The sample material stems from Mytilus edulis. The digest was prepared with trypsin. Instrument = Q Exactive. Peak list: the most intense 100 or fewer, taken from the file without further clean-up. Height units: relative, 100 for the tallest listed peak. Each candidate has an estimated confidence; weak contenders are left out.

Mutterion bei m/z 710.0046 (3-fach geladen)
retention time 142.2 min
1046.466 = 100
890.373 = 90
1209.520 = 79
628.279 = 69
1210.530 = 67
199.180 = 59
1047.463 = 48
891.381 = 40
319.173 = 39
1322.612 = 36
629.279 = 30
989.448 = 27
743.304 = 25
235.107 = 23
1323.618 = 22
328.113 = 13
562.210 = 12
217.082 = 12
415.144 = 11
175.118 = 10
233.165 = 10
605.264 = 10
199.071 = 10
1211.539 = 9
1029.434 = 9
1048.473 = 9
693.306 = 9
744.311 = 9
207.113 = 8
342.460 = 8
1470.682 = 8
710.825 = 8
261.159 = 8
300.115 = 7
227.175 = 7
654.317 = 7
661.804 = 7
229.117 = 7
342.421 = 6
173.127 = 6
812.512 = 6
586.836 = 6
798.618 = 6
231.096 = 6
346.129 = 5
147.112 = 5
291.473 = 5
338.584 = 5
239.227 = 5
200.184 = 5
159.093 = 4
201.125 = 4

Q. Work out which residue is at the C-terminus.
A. Arginine, symbol R.

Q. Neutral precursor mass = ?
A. 2126.992 Da, from (m/z − 1.00728) × 3.

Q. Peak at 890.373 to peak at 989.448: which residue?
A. With a residue mass of 99.068, valine (V) matches the gap of 99.075.

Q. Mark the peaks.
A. 175.118 y1; 319.173 y3; 628.279 y6; 743.304 y7; 890.373 y8; 989.448 y9; 1046.466 y10; 1209.520 y11; 605.264 y11²⁺; 1322.612 y12; 661.804 y12²⁺; 227.175 b2; 1029.434 y10-NH3; 199.180 a2; 199.071 internal DT-H2O; 201.125 internal LD-CO; 207.113 internal SF-CO; 217.082 internal DT; 229.117 internal LD; 231.096 internal TE; 233.165 internal FL-CO; 235.107 internal SF; 261.159 internal FL; 200.184 a2+i; 629.279 y6+i; 744.311 y7+i; 891.381 y8+i; 1047.463 y10+i; 1048.473 y10+2i; 1210.530 y11+i; 1211.539 y11+2i; 1323.618 y12+i

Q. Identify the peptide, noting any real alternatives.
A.
1) LLDTESFLYGVFDGHDGSR | 0.99

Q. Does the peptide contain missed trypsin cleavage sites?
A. No, none.

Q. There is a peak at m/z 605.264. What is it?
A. m/z 605.264 corresponds to y11²⁺, i.e. the last 11 residues (YGVFDGHDGSR), charge 2+.